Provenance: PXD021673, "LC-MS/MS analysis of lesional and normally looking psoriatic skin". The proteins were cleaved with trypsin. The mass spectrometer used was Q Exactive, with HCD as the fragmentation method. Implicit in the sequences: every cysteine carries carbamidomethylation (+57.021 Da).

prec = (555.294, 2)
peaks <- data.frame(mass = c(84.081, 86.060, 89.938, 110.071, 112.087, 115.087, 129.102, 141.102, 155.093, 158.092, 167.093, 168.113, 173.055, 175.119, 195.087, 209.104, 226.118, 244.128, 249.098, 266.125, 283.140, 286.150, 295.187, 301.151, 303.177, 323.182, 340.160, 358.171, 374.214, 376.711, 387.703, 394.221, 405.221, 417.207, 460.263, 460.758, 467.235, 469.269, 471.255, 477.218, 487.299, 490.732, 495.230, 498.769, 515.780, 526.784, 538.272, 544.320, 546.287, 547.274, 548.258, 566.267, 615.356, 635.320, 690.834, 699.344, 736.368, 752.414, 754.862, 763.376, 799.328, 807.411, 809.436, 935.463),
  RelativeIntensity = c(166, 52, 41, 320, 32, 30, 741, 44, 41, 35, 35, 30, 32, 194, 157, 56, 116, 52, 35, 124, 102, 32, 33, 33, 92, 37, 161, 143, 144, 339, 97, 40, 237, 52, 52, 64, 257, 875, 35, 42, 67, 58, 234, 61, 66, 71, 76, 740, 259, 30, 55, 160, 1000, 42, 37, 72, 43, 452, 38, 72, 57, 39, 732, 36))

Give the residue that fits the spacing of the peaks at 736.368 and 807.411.
A difference of 71.043 is observed; it matches alanine (A), residue mass 71.037.

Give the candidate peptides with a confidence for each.
GDKGHAGLAGAR
Est. probability: 99%
Runners-up: none

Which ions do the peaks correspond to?
ion	m/z
y7+	615.356
y10++	469.269
y6+	544.320
y9+	809.436
y8+	752.414
y8++	376.711
H immonium	110.071
parent-H2O++	546.287
a5+	467.235
y9++	405.221
b5+	495.230
y1+	175.119
K-NH3 immonium	84.081
b4-H2O+	340.160
b6+	566.267
int GH	195.087
y4+	374.214
b4+	358.171
int GHA	266.125
b3-H2O+	283.140
y3+	303.177
a6+	538.272
y11++	526.784
y5+	487.299
y10-NH3++	460.758
int HA	209.104
b6-H2O+	548.258
int DK	244.128
b8+	736.368
b5-H2O+	477.218
int KGHA	394.221
b9+	807.411
int KGH	323.182
b11+	935.463
y1-NH3+	158.092
int GH-CO	167.093
b3+	301.151
y3-NH3+	286.150
R-NH3 immonium	112.087
b2+	173.055

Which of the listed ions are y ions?
y1, y3, y4, y5, y6, y7, y8, y9, y10 and y11.

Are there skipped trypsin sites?
The missed-cleavage count is 1, with no cut after K3.

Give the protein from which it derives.
Collagen alpha-2(I) chain (COL1A2, P08123), residues 508 to 519.